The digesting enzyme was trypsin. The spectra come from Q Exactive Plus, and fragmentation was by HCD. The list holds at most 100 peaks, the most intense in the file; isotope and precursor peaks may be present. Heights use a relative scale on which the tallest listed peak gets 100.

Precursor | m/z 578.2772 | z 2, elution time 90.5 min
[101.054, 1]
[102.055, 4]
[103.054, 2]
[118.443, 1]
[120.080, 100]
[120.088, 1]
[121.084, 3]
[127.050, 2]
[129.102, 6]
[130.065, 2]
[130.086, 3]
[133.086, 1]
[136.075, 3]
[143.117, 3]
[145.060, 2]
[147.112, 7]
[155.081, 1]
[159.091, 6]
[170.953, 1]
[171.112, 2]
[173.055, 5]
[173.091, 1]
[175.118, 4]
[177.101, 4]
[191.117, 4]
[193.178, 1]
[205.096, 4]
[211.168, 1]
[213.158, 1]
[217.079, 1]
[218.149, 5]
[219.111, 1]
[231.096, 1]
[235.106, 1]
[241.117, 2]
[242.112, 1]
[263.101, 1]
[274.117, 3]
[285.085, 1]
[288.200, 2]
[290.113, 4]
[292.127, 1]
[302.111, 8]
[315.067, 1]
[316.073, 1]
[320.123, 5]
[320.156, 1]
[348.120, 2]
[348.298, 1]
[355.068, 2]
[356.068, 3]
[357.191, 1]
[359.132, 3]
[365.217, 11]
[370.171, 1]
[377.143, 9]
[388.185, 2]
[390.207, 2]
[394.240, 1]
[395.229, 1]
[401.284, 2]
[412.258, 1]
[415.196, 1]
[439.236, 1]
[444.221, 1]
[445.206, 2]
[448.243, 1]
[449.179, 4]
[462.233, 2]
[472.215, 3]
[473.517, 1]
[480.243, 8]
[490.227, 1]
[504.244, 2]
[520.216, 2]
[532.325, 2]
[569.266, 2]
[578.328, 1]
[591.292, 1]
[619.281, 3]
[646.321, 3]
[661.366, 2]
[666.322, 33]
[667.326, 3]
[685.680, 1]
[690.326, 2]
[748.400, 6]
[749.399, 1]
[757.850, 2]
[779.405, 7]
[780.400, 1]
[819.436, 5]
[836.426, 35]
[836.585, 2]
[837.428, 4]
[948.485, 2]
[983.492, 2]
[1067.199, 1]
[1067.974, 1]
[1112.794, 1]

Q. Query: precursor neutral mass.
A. The m/z less the proton mass (1.00728), all multiplied by 2, is 1154.540 Da.

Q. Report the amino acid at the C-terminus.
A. Lysine [K].

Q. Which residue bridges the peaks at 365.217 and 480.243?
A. The gap equals 115.026 and corresponds to aspartate (D), which has a residue mass of 115.027.

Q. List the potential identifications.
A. DGFGIWDFAK
How sure: 0.99

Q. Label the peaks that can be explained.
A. {"120.080": "immonium F", "121.084": "immonium F iso1", "129.102": "y1-H2O", "130.086": "y1-NH3", "143.117": "internal-GI-CO", "145.060": "a2", "147.112": "y1", "159.091": "immonium W", "171.112": "internal-GI", "173.055": "b2", "177.101": "internal-GF-CO", "191.117": "internal-FA-CO", "205.096": "internal-GF", "218.149": "y2", "219.111": "internal-FA", "235.106": "internal-DF-CO", "263.101": "internal-DF", "292.127": "a3", "302.111": "b3-H2O", "320.123": "b3", "357.191": "internal-GIW", "359.132": "b4-H2O", "365.217": "y3", "377.143": "b4", "390.207": "y6++", "415.196": "internal-IWD", "449.179": "internal-WDF", "462.233": "y4-H2O", "472.215": "b5-H2O", "480.243": "y4", "490.227": "b5", "520.216": "internal-WDFA", "569.266": "p-H2O++", "666.322": "y5", "667.326": "y5 iso1", "779.405": "y6", "836.426": "y7", "837.428": "y7 iso1", "983.492": "y8"}
Probably mixed in: QAVLLSATEASEMILR, charge 3, m/z 577.98; its peaks: y1 175.118, y2 288.200, y3 401.284, y4 532.325, y5 661.366, y6 748.400, y7 819.436